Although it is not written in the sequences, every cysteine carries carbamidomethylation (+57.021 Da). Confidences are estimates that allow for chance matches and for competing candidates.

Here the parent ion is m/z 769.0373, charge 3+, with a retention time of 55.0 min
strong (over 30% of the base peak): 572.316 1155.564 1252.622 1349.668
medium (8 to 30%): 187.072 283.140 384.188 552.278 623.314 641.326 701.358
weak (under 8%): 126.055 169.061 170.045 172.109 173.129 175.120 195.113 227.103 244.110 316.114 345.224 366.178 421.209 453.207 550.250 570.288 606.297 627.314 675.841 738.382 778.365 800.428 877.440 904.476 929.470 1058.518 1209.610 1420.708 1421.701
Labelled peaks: 169.061 -> b2-H2O, 175.120 -> y1, 187.072 -> b2, 195.113 -> int(PP), 227.103 -> int(EP), 283.140 -> int(PGQ), 316.114 -> b3, 384.188 -> int(PGQT), 421.209 -> int(PPPE), 550.250 -> int(PPPEE), 570.288 -> int(PGQTSV), 572.316 -> y6, 701.358 -> y7, 800.428 -> y8, 929.470 -> y9, 1058.518 -> y10, 1155.564 -> y11, 1252.622 -> y12, 1349.668 -> y13, 1420.708 -> y14, 1421.701 -> y14 isotope
Best hit: (+42.01)-SGEPGQTSVAPPPEEVEPGSGVR
Reliability: confident, 99%
Modified residues: acetylation on the N-terminus
Molecular formula: C97H153N27O38
Theoretical neutral mass: 2304.0870 Da
Bond coverage: 12 of 22
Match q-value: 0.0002
Protein match: Migration and invasion enhancer 1 (MIEN1, Q9BRT3)
Residues: 2-24
Taxon: Homo sapiens
Measured neutral mass: 2304.090 Da
Order not shown by the fragments: S1-G2, P4-V9, P18-V22

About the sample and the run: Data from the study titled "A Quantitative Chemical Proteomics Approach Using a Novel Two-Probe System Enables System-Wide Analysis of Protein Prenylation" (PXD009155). Organisms in this study: Homo sapiens and Mus musculus. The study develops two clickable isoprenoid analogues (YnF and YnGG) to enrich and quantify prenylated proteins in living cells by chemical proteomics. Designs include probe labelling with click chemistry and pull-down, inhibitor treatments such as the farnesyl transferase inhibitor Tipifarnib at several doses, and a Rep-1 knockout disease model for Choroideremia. Proteins were digested with trypsin. Recorded on Q Exactive.